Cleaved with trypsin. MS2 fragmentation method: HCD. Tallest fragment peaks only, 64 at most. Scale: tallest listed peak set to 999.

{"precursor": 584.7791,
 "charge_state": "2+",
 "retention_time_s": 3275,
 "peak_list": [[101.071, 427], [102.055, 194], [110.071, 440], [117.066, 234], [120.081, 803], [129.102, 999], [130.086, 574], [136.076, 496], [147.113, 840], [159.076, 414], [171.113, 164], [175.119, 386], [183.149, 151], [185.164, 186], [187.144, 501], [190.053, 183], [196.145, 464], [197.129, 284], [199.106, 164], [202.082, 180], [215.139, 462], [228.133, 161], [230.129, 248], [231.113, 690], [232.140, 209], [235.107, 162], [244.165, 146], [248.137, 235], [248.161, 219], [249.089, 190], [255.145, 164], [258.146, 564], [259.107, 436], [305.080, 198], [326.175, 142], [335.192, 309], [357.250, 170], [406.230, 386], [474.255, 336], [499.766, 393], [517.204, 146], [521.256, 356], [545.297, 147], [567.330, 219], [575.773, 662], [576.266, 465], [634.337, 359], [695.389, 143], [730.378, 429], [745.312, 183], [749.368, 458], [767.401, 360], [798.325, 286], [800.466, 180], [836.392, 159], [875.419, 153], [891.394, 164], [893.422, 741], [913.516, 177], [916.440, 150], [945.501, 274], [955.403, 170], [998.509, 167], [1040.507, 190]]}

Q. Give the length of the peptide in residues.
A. 11 residues.

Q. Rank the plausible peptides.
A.
* QFGSDLDASTK [99%]

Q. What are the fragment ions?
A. 101.07 -> a1; 120.08 -> imm F; 129.10 -> y1-H2O; 130.09 -> y1-NH3; 147.11 -> y1; 248.14 -> a2; 248.16 -> y2; 259.11 -> b2-NH3; 335.19 -> y3; 406.23 -> y4; 517.20 -> b5-H2O; 521.26 -> y5; 575.77 -> parent-H2O^2; 576.27 -> parent-NH3^2; 634.34 -> y6; 745.31 -> b7-H2O; 749.37 -> y7; 836.39 -> y8; 875.42 -> y9-H2O; 893.42 -> y9

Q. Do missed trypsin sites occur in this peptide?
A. Zero missed sites.